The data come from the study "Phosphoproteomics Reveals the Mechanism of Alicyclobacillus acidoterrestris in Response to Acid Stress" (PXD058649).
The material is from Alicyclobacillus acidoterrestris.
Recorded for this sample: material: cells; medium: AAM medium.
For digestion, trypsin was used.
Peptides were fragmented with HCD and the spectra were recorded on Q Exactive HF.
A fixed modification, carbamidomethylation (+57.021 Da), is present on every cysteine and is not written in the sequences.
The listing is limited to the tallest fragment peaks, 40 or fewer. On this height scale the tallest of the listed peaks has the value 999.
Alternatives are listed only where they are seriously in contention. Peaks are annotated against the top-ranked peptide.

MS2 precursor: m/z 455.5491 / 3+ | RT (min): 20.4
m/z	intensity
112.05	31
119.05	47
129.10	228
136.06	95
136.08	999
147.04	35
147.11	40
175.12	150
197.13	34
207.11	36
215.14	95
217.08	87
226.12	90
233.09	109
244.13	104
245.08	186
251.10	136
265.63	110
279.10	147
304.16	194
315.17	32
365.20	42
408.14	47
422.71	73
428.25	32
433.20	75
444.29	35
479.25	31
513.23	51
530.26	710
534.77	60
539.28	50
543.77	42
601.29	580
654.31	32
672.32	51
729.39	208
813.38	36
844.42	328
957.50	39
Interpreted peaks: 175.12 = y1+ +R; 304.16 = y2+ +E; 433.20 = y3+ +E; 530.26 = y4+ +P; 265.63 = y4++; 601.29 = y5+ +A; 729.39 = y6+ +K; 365.20 = y6++; 844.42 = y7+ +D; 422.71 = y7++; 957.50 = y8+ +I; 479.25 = y8++; 543.77 = y9++ +E; 279.10 = b2+ +YD; 408.14 = b3+ +E; 513.23 = y4-NH3+; 534.77 = y9-H2O++; 251.10 = a2+; 217.08 = DE-CO internal; 244.13 = DK internal; 245.08 = DE internal; 315.17 = DKA internal; 428.25 = IDKA internal; 136.08 = imm. Y
Sequence: YDEIDKAPEER [firm]
Mods: none
Mass error: -0.1 ppm
Share of listed intensity explained: 81%
Bonds covered: 9 of 10
Protein: Elongation factor Tu (tuf, T0D867)
Protein positions: 47-57
Residues whose order the peaks leave open: Y1-D2